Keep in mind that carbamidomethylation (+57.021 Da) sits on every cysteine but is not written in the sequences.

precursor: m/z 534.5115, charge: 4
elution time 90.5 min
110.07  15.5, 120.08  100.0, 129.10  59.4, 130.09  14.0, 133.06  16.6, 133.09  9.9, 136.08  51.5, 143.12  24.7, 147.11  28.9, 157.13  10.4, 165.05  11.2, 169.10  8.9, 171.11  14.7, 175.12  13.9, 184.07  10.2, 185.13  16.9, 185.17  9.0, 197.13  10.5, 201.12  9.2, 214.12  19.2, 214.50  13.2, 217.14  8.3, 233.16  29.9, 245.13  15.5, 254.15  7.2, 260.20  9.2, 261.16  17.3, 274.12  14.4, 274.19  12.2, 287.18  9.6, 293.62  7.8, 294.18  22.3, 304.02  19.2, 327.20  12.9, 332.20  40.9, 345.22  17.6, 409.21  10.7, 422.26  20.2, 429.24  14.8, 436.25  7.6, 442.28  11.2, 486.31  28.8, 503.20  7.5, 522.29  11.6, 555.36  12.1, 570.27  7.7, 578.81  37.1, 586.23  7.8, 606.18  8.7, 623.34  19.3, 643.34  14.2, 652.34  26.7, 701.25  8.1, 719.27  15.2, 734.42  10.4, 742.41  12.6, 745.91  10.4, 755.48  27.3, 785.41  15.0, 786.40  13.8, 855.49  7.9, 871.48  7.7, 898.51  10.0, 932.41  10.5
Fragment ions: Imm-H = 110.07 | Imm-F = 120.08 | y1-H2O = 129.10 | y1-NH3 = 130.09 | y1 = 147.11 | b2 = 274.12 | y5(2+) = 294.18 | y3-H2O = 327.20 | y3 = 345.22 | y7(2+) = 436.25 | b4 = 503.20 | y10(2+) = 578.81 | b5-H2O = 586.23 | y11-H2O(2+) = 643.34 | y11(2+) = 652.34 | b6-H2O = 701.25 | b6 = 719.27 | y6 = 734.42 | y7 = 871.48
Sequences that fit:
- LCDNTDIFGLDHFKNPTK	high, 99%
PTMs: only the fixed ones
Error: +0.7 ppm
Backbone bonds with an ion: 10 of 17
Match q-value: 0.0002
Protein match: Uncharacterized protein (HCBAA847_0498, A0AAI8ML73)
Location: 102-119
Taxon: Helicobacter cinaedi
Measured neutral mass: 2134.017 Da

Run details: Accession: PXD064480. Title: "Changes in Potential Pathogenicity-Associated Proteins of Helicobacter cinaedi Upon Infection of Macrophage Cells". The sample analysed here came from Helicobacter cinaedi CCUG 18818 = ATCC BAA-847. Sample details: strain: ATCC BAA-847. Protein cleavage by trypsin. Acquisition instrument: Q Exactive HF.